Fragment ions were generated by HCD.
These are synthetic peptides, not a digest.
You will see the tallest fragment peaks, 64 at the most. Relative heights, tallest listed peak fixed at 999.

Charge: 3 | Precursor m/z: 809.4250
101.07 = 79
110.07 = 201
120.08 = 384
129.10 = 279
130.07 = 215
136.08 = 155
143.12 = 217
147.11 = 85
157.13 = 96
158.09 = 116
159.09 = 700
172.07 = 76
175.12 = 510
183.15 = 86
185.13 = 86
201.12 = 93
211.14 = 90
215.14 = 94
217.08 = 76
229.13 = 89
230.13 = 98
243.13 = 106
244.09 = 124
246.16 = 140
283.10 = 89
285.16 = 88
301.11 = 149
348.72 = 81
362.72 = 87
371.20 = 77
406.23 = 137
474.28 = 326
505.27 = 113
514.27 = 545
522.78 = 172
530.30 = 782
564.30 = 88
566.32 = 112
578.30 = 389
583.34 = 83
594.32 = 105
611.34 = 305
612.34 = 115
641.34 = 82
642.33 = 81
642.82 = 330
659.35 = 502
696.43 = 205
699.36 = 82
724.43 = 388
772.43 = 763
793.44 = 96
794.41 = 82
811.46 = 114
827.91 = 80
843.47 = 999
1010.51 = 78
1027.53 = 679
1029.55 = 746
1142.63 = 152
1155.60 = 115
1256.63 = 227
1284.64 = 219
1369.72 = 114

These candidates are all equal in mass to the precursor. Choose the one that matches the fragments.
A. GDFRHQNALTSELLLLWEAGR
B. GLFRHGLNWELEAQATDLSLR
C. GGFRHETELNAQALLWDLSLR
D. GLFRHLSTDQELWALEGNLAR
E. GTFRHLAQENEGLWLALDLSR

Answer: D, GLFRHLSTDQELWALEGNLAR. How many b and y ions match? 2 for A, 3 for B, 1 for C, 21 for D and 1 for E.

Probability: 99%
Identified fragments: 101.07 immonium Q | 110.07 immonium H | 120.08 immonium F | 143.12 a2 | 157.13 internal-AL-CO | 158.09 y1-NH3 | 159.09 immonium W | 172.07 internal-GN | 175.12 y1 | 185.13 internal-AL | 201.12 internal-LS | 215.14 internal-EL-CO | 217.08 internal-TD | 229.13 y2-NH3 | 243.13 internal-EL | 244.09 internal-DQ | 246.16 y2 | 283.10 internal-EGN-H2O | 285.16 internal-GNL | 301.11 internal-EGN | 362.72 b6++ | 406.23 b7++ | 474.28 b4 | 505.27 b9-H2O++ | 514.27 b9++ | 530.30 y5 | 578.30 b10++ | 583.34 a5 | 594.32 b5-NH3 | 611.34 b5 | 641.34 y6-H2O | 642.33 y6-NH3 | 642.82 b11++ | 659.35 y6 | 696.43 a6 | 699.36 b12++ | 724.43 b6 | 772.43 y7 | 793.44 b7-H2O | 811.46 b7 | 843.47 y8 | 1010.51 b9-NH3 | 1027.53 b9 | 1029.55 y9 | 1142.63 y10 | 1155.60 b10 | 1284.64 b11